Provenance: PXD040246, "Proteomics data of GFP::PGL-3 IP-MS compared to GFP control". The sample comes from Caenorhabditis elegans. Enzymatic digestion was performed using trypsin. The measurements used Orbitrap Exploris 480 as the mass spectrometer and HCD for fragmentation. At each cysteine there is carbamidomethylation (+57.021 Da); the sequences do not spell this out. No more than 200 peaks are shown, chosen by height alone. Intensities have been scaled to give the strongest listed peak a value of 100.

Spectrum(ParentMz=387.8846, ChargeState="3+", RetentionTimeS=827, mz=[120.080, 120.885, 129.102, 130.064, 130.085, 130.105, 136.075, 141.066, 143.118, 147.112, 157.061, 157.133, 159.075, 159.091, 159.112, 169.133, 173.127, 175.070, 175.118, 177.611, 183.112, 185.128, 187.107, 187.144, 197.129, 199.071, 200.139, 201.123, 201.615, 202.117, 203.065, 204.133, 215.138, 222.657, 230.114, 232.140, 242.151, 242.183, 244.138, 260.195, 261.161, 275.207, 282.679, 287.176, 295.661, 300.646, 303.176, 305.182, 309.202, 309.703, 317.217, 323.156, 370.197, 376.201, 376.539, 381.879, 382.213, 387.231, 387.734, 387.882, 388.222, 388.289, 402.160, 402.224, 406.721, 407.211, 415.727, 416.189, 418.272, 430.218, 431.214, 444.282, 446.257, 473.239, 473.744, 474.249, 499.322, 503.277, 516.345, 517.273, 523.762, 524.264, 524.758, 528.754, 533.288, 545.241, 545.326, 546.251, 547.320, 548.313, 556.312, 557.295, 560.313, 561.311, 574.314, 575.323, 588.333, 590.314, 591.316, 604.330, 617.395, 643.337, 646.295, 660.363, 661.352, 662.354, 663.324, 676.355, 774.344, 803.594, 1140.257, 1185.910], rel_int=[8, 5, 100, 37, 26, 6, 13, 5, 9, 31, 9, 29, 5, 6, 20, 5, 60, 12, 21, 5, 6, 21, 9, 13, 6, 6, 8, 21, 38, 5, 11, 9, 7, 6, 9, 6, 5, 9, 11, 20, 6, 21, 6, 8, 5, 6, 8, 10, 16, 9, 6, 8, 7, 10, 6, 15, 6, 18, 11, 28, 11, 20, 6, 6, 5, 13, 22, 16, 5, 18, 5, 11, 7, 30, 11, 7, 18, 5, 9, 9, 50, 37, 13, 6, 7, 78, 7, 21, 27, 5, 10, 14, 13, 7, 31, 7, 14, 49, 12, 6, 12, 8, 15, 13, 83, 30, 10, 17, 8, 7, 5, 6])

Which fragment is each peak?
y1-H2O+ at 129.102; y1-NH3+ at 130.085; y1-H2O+ isotope at 130.105; y1+ at 147.112; imm W at 159.091; b2+ at 244.138; y2+ at 275.207; y5++ at 309.202; y5++ isotope at 309.703; p-H2O+++ at 381.879; p-H2O+++ isotope at 382.213; p+++ at 387.882; a3+ at 402.224; b3+ at 430.218; y4-NH3+ at 499.322; y8++ at 503.277; y4+ at 516.345; b4+ at 545.241; y5+ at 617.395; b5+ at 646.295; b6+ at 774.344

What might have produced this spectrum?
RSWDTQIKK
Confidence: 99%

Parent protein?
Histone RNA hairpin-binding protein (cdl-1, Q09599), residues 258 to 266.

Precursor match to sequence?
With a calculated m/z of 387.8840, the error comes to +1.5 ppm.

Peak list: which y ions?
y1, y2, y4, y5 and y8.

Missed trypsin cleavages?
The sequence shows 2: after R1 and K8.